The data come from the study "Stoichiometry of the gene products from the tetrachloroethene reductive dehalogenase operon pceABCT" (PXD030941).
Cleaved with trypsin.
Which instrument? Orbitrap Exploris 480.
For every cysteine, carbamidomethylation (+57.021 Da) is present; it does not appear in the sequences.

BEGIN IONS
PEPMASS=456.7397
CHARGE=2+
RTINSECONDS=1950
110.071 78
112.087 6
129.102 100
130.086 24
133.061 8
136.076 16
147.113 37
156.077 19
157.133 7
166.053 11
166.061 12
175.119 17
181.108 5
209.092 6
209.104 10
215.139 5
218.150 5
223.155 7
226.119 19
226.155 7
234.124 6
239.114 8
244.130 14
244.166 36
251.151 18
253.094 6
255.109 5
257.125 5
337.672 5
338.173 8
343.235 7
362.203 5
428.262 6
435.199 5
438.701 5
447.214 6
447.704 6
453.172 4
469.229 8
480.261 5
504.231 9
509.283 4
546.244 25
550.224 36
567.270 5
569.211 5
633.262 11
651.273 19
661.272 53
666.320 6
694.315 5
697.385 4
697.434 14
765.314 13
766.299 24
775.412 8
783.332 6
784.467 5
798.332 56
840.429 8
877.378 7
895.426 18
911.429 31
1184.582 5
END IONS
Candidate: HALNMQAK, 75%
Peak identities:
- Imm-H, 110.07
- y1-H2O+, 129.10
- y1-NH3+, 130.09
- y1+, 147.11
- a2+, 181.11
- b2+, 209.10
- y2+, 218.15
- b5+, 567.27
- y7+, 775.41